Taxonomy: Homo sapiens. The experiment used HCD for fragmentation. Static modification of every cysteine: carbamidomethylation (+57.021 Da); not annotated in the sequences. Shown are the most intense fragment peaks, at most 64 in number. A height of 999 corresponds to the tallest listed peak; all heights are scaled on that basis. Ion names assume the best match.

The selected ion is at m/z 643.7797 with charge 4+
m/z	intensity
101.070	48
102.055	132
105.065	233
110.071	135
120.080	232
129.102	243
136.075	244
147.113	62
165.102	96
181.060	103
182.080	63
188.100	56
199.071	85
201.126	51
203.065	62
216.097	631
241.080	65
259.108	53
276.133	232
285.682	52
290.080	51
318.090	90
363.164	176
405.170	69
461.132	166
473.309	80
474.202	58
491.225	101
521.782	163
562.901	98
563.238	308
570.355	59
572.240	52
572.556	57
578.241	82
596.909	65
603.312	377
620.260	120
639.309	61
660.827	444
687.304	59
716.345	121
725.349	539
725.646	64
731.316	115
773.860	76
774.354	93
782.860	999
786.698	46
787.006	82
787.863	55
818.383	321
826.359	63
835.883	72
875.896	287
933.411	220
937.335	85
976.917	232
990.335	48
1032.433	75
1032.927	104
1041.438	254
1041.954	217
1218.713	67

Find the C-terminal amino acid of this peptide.
K = lysine.

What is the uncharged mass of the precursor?
By the relation M = (m/z − 1.00728) × 4, M is 2571.090 Da.

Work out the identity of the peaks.
- y14++, 782.860
- b2+, 216.097
- y13++, 725.349
- y12++, 660.827
- y11++, 603.312
- y15++, 818.383
- y16++, 875.896
- y19++, 1041.438
- Imm-Y, 136.075
- y1-H2O+, 129.102
- Imm-F, 120.080
- y18++, 976.917
- internal QF, 276.133
- y17++, 933.411
- b3+, 363.164
- y10++, 521.782
- Imm-E, 102.055
- y13-H2O++, 716.345
- b5+, 620.260
- y19-NH3++, 1032.927
- b4+, 491.225
- y14-NH3++, 774.354
- internal SDD, 318.090
- b2-NH3+, 199.071
- b8+, 937.335
- y4+, 473.309
- y14-H2O++, 773.860
- y19-H2O++, 1032.433
- y1+, 147.113
- internal SD, 203.065
- y5+, 570.355
- b4-NH3+, 474.202
- a2+, 188.100
- y5++, 285.682
- Imm-Q, 101.070

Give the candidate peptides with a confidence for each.
SQFQESDDADEDYGRDSGPPTKK, very high, 99%

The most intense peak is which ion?
m/z 782.860 is assigned as y14++, that is, the last 14 residues (DEDYGRDSGPPTKK), charge 2+.

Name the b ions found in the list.
b2, b3, b4, b5 and b8.

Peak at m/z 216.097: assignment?
Identity of m/z 216.097: b2+ - the first 2 residues (SQ), charge 1+.